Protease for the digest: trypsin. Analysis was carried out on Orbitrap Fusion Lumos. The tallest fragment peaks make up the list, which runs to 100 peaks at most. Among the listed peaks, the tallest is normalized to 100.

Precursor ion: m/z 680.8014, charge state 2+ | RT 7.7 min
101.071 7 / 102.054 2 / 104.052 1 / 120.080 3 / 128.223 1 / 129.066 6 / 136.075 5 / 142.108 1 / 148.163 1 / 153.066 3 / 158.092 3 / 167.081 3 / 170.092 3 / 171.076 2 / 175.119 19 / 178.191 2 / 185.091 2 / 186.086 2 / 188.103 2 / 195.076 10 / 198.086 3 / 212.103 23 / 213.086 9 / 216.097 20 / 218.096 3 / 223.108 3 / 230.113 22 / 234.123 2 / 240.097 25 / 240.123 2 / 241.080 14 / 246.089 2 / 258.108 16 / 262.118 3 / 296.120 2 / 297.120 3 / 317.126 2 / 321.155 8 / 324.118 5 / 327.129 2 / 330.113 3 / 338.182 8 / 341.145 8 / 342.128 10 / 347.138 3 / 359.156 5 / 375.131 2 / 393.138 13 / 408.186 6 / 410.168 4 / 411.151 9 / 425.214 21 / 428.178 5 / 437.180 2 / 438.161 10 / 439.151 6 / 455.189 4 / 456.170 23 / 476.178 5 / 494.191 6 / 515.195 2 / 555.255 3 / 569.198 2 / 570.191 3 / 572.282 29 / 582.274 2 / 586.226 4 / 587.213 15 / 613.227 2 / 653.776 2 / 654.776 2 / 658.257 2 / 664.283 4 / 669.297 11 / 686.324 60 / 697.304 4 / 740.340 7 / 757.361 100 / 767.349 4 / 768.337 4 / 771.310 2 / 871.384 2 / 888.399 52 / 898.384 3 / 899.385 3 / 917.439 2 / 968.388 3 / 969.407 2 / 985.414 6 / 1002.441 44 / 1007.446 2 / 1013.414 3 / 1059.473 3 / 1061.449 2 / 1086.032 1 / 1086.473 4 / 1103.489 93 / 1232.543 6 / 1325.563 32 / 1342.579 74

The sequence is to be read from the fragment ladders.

Precursor at m/z 680.8014 and 2+, hence neutral mass 1359.588 Da.

y fragments, read from the C-terminus, starting with one water and one proton (19.018):
y1 175.119: +156.101 = R
y2 338.182: +163.063 = Y
y3 425.214: +87.032 = S
y4 572.282: +147.068 = F
y5 686.324: +114.042 = N
y6 757.361: +71.037 = A
y7 888.399: +131.038 = M
y8 1002.441: +114.042 = N
y9 1103.489: +101.048 = T
y10 1232.543: +129.054 = E
Step from the final y ion to the whole peptide (MH+): 128.05 = Q

b ions read from the N-terminal end; the starting point is a proton (1.007):
b2 258.108: +257.101 = perhaps A + W, or C(+57.02) + P, or E + Q (order unknown)
b3 359.156: +101.048 = T

The peptide matched here is QETNMANFSYR; its mass is calculated as 1359.588 Da.

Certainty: very high
Fragment matches:
m/z 101.071: a1
m/z 102.054: immonium E
m/z 104.052: immonium M
m/z 120.080: immonium F
m/z 136.075: immonium Y
m/z 158.092: y1-NH3
m/z 175.119: y1
m/z 186.086: int AN
m/z 188.103: int TN-CO
m/z 198.086: int TN-H2O
m/z 216.097: int TN
m/z 218.096: int NM-CO
m/z 230.113: a2
m/z 234.123: int NF-CO
m/z 240.097: b2-H2O
m/z 241.080: b2-NH3
m/z 246.089: int NM
m/z 258.108: b2
m/z 262.118: int NF
m/z 317.126: int NMA
m/z 321.155: y2-NH3
m/z 338.182: y2
m/z 341.145: b3-H2O
m/z 342.128: b3-NH3
m/z 347.138: int TNM
m/z 359.156: b3
m/z 408.186: y3-NH3
m/z 425.214: y3
m/z 455.189: b4-H2O
m/z 456.170: b4-NH3
m/z 476.178: int ETNM
m/z 555.255: y4-NH3
m/z 572.282: y4
m/z 586.226: b5-H2O
m/z 587.213: b5-NH3
m/z 669.297: y5-NH3
m/z 686.324: y5
m/z 740.340: y6-NH3
m/z 757.361: y6
m/z 771.310: b7-H2O
m/z 888.399: y7
m/z 985.414: y8-NH3
m/z 1002.441: y8
m/z 1086.473: y9-NH3
m/z 1103.489: y9
m/z 1232.543: y10